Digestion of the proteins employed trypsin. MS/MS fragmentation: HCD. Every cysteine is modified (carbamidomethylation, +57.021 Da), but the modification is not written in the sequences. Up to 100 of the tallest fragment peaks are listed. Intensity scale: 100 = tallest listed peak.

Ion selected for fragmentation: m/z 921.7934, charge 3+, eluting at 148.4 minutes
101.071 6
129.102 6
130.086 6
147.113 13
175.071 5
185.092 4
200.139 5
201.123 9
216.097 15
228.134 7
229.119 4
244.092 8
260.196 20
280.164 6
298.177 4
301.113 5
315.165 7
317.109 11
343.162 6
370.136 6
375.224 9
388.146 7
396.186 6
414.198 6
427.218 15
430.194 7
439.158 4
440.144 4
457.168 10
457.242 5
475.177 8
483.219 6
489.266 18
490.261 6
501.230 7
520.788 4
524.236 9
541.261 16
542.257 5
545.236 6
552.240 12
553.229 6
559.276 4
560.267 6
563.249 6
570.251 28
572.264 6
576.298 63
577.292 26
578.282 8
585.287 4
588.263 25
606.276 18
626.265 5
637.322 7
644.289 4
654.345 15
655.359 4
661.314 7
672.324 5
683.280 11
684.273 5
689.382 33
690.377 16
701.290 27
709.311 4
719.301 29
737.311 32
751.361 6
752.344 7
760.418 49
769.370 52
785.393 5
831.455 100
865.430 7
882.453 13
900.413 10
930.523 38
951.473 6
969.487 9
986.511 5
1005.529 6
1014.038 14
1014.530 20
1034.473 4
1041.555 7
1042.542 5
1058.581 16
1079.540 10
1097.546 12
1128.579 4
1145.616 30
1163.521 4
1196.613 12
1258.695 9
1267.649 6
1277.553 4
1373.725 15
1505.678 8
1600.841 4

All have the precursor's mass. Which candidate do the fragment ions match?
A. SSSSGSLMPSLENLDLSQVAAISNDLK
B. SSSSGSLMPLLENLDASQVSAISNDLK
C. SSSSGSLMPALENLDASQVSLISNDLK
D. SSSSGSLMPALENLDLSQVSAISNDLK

A. Matching the b and y ions to the spectrum gives 21 for A, 12 for B, 11 for C and 12 for D.

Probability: 99%
Matched peaks: 831.46 [y8], 576.30 [y5], 760.42 [y7], 930.52 [y9], 689.38 [y6], 737.31 [b8], 1145.62 [y11], 719.30 [b8-H2O], 588.26 [b7-H2O], 260.20 [y2], 489.27 [y4], 606.28 [b7], 541.26 [int. PSLEN], 1058.58 [y10], 654.35 [int. PSLENL], 216.10 [int. SQ], 427.22 [int. PSLE], 1373.73 [y13], 1014.04 [y19²⁺], 147.11 [y1], 317.11 [int. SND], 375.22 [y3], 1258.70 [y12], 201.12 [int. SL], 1505.68 [b15], 475.18 [b6-H2O], 244.09 [b3-H2O], 388.15 [b5-H2O], 1041.56 [y10-NH3], 430.19 [int. ISND], 228.13 [int. NL], 315.17 [int. SQV], 1005.53 [y19-NH3²⁺], 101.07 [immonium Q], 343.16 [int. NLD], 130.09 [y1-NH3], 129.10 [y1-H2O], 280.16 [int. PSL-H2O], 200.14 [int. NL-CO], 175.07 [b2], 229.12 [int. LD], 559.28 [y5-NH3], 185.09 [int. PS], 1600.84 [y15], 298.18 [int. PSL], 1034.47 [b11], 1163.52 [b12], 1128.58 [y11-NH3], 520.79 [y10-H2O²⁺]